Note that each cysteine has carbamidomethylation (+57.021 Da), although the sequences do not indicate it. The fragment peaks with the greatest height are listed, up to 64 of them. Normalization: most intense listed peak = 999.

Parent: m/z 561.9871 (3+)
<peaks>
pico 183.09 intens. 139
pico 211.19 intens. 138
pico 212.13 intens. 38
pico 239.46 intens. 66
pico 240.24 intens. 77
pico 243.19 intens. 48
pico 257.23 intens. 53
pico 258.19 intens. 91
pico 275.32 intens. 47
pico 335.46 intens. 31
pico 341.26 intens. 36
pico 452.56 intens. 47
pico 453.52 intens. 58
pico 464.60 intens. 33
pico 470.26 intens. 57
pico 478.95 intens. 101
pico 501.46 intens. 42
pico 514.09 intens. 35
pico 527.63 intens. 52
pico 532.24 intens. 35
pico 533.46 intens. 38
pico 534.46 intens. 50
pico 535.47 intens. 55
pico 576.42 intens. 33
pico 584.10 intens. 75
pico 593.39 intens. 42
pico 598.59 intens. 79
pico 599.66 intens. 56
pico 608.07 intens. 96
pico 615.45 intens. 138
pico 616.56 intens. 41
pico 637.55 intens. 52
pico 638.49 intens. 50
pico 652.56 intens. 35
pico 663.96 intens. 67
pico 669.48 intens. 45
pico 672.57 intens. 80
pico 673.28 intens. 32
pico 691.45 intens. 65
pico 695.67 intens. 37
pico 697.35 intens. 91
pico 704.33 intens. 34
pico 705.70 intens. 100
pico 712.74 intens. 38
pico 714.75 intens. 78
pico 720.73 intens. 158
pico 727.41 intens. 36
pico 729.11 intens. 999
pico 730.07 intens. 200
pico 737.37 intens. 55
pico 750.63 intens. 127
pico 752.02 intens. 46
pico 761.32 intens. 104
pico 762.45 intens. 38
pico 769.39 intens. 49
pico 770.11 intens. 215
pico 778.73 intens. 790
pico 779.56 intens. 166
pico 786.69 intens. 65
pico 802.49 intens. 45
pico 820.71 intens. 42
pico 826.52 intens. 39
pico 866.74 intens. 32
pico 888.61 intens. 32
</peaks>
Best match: unassigned
Measured neutral mass: 1682.939 Da

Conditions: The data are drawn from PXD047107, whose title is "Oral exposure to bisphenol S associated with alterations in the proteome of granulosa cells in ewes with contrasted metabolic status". Organism of origin: Ovis aries. Sample conditions: strain: Ile-de-France; material: granulosa cells from preovulatory follicles; fraction: gel band 3. The enzyme used for digestion was trypsin. Acquired on LTQ Orbitrap Velos. Fragment m/z values are accurate only to about 0.5.